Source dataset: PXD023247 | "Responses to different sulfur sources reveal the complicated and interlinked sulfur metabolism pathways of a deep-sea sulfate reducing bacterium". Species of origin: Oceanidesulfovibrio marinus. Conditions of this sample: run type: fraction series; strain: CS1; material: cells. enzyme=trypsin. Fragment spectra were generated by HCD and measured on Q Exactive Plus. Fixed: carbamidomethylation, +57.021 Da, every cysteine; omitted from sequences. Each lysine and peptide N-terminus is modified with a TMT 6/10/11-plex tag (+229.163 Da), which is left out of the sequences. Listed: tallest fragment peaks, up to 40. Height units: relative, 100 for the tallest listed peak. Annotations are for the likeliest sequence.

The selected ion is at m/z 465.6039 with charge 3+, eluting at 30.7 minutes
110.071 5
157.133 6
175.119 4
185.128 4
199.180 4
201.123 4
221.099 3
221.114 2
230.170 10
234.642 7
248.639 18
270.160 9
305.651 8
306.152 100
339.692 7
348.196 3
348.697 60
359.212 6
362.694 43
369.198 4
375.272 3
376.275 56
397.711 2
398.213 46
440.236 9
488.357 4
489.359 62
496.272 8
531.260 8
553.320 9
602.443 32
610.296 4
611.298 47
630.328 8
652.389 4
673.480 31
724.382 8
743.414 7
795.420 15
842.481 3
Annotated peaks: 175.119 y1+, 369.198 y3+, 440.236 y4+, 553.320 y5+, 652.389 y6+, 531.260 b3+, 630.328 b4+, 743.414 b5+, 842.481 b6+, 110.071 imm. H, 230.170 tag ion
Possible identities:
- ADDVLVIAGHR (confidence 0.90)
Molecular formula: C58[13C]4H104N17[15N]O18; Monoisotopic mass: 1393.7881 Da; Matched intensity: 10%; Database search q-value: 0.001; Taxon: Oceanidesulfovibrio marinus; Order not fixed by the main ion series: A1-D3, G9-H10